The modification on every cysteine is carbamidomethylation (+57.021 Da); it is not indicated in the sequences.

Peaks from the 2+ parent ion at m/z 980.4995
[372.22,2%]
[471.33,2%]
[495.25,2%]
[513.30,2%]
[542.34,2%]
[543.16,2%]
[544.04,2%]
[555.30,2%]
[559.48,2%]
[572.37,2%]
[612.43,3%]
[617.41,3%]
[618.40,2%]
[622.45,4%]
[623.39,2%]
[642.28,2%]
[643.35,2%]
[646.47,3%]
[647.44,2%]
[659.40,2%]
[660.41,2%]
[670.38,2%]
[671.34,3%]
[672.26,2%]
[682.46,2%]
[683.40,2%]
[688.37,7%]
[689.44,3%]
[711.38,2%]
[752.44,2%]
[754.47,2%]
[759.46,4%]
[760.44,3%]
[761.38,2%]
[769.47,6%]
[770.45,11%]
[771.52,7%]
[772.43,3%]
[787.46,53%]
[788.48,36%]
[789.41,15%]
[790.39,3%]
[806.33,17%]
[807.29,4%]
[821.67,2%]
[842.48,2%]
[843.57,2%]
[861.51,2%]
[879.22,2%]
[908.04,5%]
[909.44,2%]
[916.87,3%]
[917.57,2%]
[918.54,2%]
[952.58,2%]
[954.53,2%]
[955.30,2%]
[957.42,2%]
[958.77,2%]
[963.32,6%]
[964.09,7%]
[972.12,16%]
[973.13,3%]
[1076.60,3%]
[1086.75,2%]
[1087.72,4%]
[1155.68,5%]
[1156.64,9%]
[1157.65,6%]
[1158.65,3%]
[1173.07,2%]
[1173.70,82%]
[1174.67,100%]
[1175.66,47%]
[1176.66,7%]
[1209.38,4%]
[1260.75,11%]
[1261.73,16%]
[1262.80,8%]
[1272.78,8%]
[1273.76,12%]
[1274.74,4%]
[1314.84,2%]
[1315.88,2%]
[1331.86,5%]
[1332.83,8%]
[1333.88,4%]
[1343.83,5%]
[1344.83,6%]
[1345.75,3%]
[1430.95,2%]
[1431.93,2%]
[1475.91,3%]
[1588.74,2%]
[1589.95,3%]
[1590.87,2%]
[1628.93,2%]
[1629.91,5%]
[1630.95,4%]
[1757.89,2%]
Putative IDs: {"KSGVNMAVPTGGSQSNIQGK": "very strong"}
Elemental formula: C80H138N26O29S | Monoisotopic mass: 1958.9844 Da | Precursor mass error: +0.0 ppm | Share of listed intensity explained: 31% | Bonds covered: 7 of 19 | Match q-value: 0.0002 | Precursor neutral mass: 1958.984 Da
Fragment matches: [(1173.70, "y12"), (787.46, "b8"), (770.45, "b8-NH3"), (1156.64, "y12-NH3"), (1272.78, "y13"), (688.37, "b7"), (1157.65, "y12-NH3+i"), (769.47, "b8-H2O"), (1343.83, "y14"), (1155.68, "y12-H2O"), (759.46, "a8"), (1076.60, "y11"), (646.47, "y6"), (671.34, "b7-NH3"), (617.41, "b6"), (689.44, "b7+i"), (1628.93, "b17"), (647.44, "y6+i"), (672.26, "b7-NH3+i"), (861.51, "y8")]

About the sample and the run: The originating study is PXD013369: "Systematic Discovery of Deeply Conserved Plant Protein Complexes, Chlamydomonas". Sample species: Chlamydomonas reinhardtii. Recorded for this sample: run type: fraction series; strain: UTEX 2337 (cell wall-less); material: whole cells; extract: nuclear extract (CelLytic PN kit); method: size exclusion fractionation (BioSep-SEC-s4000), Orbitrap Fusion; fraction: 27. Proteolysis: trypsin. Low-resolution MS/MS; allow 0.5 m/z on fragment masses.